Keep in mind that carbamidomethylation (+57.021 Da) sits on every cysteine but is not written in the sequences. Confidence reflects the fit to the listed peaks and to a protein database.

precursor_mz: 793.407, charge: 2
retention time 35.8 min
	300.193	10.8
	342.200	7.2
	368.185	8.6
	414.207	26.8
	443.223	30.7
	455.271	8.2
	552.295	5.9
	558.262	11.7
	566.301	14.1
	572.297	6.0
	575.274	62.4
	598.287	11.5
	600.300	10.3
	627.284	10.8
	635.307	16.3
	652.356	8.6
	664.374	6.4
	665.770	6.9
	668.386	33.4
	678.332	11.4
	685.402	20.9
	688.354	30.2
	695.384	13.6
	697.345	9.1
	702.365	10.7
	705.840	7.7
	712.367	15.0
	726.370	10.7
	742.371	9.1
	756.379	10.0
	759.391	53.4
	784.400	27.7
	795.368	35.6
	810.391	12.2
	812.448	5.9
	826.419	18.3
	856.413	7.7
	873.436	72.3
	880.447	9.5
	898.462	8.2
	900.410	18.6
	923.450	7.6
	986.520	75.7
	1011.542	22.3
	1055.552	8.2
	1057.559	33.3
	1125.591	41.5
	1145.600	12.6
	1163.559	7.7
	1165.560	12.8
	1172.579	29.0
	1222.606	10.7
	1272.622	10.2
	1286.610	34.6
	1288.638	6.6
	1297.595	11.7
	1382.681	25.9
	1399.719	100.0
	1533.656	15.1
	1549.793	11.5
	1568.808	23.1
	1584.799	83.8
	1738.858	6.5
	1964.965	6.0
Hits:
1. SVLNDALNAINNAEK - 99%
Chemical formula: C66H112N20O25; Calculated mass: 1584.8107 Da; Matched intensity: 58%; Backbone bonds with an ion: 10 of 14; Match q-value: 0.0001; Protein: Ribosomal protein S8 (PDIGIT_LOCUS9574, A0A9W4UH76); Residues: 5-19; Species: Periconia digitata; Measured neutral mass: 1584.799 Da; Termini: one end was not made by the enzyme
Marked peaks:
300.19  b3
443.22  y4-H2O
558.26  y5-NH3
572.30  a6
575.27  y5
600.30  b6
635.31  y12-NH3 2+
688.35  y6
695.38  b7-H2O
742.37  y7-NH3
759.39  y7
784.40  precursor-H2O 2+
810.39  b8-NH3
856.41  y8-NH3
873.44  y8
880.45  b9-H2O
898.46  b9
986.52  y9
1011.54  b10
1057.56  y10
1125.59  b11
1172.58  y11
1222.61  b12-NH3
1286.61  y12
1382.68  y13-NH3
1399.72  y13

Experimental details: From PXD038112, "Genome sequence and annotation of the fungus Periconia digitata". Species: Periconia digitata. The sample: strain: Y3 (CNCM I-4278); material: mycelium. Digestion: trypsin. Spectra from timsTOF Pro.